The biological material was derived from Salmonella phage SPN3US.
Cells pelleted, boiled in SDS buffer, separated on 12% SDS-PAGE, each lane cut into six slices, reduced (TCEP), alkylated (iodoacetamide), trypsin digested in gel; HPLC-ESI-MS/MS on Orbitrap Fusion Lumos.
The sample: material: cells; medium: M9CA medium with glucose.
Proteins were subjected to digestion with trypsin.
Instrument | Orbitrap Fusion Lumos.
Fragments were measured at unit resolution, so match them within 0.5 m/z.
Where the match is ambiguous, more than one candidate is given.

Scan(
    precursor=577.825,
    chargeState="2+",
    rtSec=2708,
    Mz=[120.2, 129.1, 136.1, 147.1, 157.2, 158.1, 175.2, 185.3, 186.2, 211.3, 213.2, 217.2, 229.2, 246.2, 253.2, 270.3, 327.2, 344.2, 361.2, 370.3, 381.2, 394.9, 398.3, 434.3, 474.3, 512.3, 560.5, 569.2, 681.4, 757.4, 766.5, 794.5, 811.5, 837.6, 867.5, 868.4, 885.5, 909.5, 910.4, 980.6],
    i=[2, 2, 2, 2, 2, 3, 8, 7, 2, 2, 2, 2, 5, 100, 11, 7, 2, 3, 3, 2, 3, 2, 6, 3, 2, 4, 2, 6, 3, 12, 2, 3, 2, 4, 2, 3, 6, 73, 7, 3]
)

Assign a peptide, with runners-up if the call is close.
  LRQPWIDAR, probability 99%

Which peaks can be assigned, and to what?
y1-H2O at 157.2, y1-NH3 at 158.1, y1 at 175.2, y2-NH3 at 229.2, y2 at 246.2, b2-NH3 at 253.2, b2 at 270.3, y3-NH3 at 344.2, y3 at 361.2, a3 at 370.3, b3-NH3 at 381.2, b3 at 398.3, y7-H2O²⁺ at 434.3, y4 at 474.3, y8-H2O²⁺ at 512.3, b5 at 681.4, y6 at 757.4, a6 at 766.5, b6 at 794.5, y7-H2O at 867.5, y7-NH3 at 868.4, y7 at 885.5, b7 at 909.5, b7 iso1 at 910.4, b8 at 980.6

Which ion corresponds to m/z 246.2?
The ion at m/z 246.2 is y2, corresponding to the last 2 residues (AR), charge 1+.

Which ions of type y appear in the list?
y1, y2, y3, y4, y6 and y7.

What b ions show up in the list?
b2, b3, b5, b6, b7 and b8.